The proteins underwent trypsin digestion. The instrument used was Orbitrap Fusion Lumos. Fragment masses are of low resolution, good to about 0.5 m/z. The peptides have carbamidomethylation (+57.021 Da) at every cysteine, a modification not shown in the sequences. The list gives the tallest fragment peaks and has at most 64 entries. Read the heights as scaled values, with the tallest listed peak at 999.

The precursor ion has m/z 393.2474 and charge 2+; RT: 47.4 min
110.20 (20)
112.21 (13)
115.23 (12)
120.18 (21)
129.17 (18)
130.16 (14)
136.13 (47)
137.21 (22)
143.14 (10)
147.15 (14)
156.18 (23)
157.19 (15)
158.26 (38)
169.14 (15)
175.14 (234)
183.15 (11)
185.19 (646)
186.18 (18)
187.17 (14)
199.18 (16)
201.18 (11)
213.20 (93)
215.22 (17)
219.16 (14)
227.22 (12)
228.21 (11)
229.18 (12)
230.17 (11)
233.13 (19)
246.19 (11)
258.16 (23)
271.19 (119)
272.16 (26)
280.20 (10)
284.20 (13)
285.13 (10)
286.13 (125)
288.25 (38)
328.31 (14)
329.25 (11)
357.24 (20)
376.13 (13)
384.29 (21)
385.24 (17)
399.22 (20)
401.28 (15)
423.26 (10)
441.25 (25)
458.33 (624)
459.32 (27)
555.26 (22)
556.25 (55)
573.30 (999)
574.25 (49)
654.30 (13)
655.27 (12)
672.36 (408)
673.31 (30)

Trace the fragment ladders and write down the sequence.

A precursor at m/z 393.2474 with charge 2+ means a neutral mass of 784.480 Da.

Reading the y ions from the C-terminus, with water plus a proton (19.018) as the start:
y1 175.14: +156.12 = R
y2 288.25: +113.11 = L/I
y4 458.33: +170.08 = a gap that fits A + V, or G + L/I (order open)
y5 573.30: +114.97 = D
y6 672.36: +99.06 = V
From the final y ion to the full peptide (MH+): 113.13 = L/I

Putting the steps together: LVD{170.08}LR. This is not a full sequence. Leu and Ile weigh the same, so both are written L.

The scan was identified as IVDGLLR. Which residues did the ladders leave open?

The gap of 170.08 is GL, calculated 170.106.
Calculated mass 784.481 Da; observed 784.480 Da.

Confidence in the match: 99%
Peak labels: 175.14 is y1, 288.25 is y2, 458.33 is y4, 573.30 is y5, 672.36 is y6, 213.20 is b2, 271.19 is y2-NH3, 441.25 is y4-NH3, 555.26 is y5-H2O, 556.25 is y5-NH3, 185.19 is a2, 357.24 is a4, 459.32 is y4 iso1, 574.25 is y5 iso1, 673.31 is y6 iso1